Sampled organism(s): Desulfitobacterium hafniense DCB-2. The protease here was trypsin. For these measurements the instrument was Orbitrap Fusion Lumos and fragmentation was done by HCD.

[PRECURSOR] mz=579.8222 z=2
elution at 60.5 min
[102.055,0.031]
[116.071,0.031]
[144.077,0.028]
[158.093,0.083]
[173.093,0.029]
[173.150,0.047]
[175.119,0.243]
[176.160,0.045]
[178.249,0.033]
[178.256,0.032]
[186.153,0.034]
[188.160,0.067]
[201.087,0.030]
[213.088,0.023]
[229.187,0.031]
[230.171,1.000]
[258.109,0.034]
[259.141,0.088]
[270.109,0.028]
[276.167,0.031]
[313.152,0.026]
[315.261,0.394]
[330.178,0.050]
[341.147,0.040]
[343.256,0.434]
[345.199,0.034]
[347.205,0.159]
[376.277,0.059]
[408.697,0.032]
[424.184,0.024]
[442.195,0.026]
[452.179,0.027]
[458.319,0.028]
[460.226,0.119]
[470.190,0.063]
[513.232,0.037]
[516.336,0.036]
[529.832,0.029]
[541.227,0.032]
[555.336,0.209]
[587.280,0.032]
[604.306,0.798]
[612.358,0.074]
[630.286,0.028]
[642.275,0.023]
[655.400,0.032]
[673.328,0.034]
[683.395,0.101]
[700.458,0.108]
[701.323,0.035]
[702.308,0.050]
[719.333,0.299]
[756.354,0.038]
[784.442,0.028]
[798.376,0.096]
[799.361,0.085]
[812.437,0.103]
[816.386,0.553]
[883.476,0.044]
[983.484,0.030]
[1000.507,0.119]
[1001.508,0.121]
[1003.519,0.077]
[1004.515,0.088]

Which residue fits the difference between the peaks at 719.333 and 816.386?
Difference 97.053, in line with proline (P) (residue mass 97.053).

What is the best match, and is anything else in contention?
[TMT6plex]-LPN[Deamidated]GAEATR, high

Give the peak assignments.
102.055 → Imm-E
158.093 → y1-NH3
173.093 → AT internal
175.119 → y1
201.087 → AE internal
213.088 → PN[Deamidated] internal
230.171 → cleaved tag
258.109 → GAE internal
259.141 → y2-NH3
270.109 → PN[Deamidated]G internal
276.167 → y2
315.261 → a1
330.178 → y3-NH3
341.147 → PN[Deamidated]GA internal
343.256 → b1
347.205 → y3
408.697 → y8^2
470.190 → PN[Deamidated]GAE internal
541.227 → PN[Deamidated]GAEA internal
555.336 → b3
587.280 → y6-NH3
604.306 → y6
612.358 → b4
655.400 → a5
683.395 → b5
701.323 → y7-H2O
702.308 → y7-NH3
719.333 → y7
784.442 → a6
798.376 → y8-H2O
799.361 → y8-NH3
812.437 → b6
816.386 → y8
883.476 → b7

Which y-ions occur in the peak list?
y1, y2, y3, y6, y7 and y8.